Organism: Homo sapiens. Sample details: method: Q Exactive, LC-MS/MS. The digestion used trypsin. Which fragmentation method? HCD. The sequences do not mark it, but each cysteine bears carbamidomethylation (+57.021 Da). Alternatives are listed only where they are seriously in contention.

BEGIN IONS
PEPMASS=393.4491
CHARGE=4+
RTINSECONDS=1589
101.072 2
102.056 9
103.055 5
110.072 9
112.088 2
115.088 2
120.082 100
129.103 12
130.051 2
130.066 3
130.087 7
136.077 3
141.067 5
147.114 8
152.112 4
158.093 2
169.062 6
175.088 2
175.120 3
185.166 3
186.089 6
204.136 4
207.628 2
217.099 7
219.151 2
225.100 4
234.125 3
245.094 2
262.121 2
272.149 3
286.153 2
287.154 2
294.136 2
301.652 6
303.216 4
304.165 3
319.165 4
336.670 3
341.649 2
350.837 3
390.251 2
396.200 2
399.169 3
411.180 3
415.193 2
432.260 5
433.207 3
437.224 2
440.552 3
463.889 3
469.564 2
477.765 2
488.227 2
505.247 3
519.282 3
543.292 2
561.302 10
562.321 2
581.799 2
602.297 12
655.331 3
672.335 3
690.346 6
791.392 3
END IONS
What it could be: {"FNFRSQTEEERK": "99%"}
Modified residues: none
Precursor error: +8.7 ppm
Intensity explained: 60%
Protein match: Na(+)/citrate cotransporter (SLC13A5, Q86YT5)
Protein positions: 377-388
Organism: Homo sapiens
Observed mass: 1569.767 Da
Order not shown by the fragments: F1-N2, R4-Q6
Identified fragments:
147.114  y1
303.216  y2
152.112  y2 2+
432.260  y3
561.302  y4
690.346  y5
791.392  y6
396.200  y6 2+
581.799  y9 2+
655.331  y10 2+
437.224  y10 3+
262.121  b2
129.103  y1-H2O
130.087  y1-NH3
207.628  y3-H2O 2+
543.292  y4-H2O
272.149  y4-H2O 2+
672.335  y5-H2O
336.670  y5-H2O 2+
245.094  b2-NH3
234.125  a2
286.153  int(ER)
415.193  int(EER)
101.072  Imm-Q
102.056  Imm-E
112.088  Imm-R-NH3
120.082  Imm-F